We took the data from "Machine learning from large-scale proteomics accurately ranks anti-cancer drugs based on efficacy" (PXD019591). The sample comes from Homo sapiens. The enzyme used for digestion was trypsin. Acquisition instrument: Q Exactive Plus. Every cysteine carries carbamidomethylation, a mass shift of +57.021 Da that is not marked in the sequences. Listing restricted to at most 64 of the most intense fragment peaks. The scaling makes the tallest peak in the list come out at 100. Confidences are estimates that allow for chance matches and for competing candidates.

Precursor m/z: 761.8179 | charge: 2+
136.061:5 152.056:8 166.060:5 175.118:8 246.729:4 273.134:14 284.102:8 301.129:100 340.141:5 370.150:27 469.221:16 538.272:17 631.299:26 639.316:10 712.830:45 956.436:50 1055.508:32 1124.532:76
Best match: YHS(+79.97)VSTETPHER - 0.99
Mods: phosphorylation on S3
Elemental formula: C61H92N19O25P
Precursor error: -2.4 ppm
Bonds covered: 6 of 11
Source protein: TBC1 domain family member 1 (TBC1D1, Q86TI0)
Protein positions: 625-636
Measured neutral mass: 1521.621 Da
Residues whose order the peaks leave open: Y1-H2, S5-E7, P9-E11
Matched peaks:
  175.118 y1
  273.134 a2
  301.129 b2
  370.150 b3-H3PO4
  469.221 b4-H3PO4
  538.272 y4
  631.299 y11-H3PO4 2+
  639.316 y5
  712.830 prec-H3PO4 2+
  956.436 y8
  1055.508 y9
  1124.532 y10-H3PO4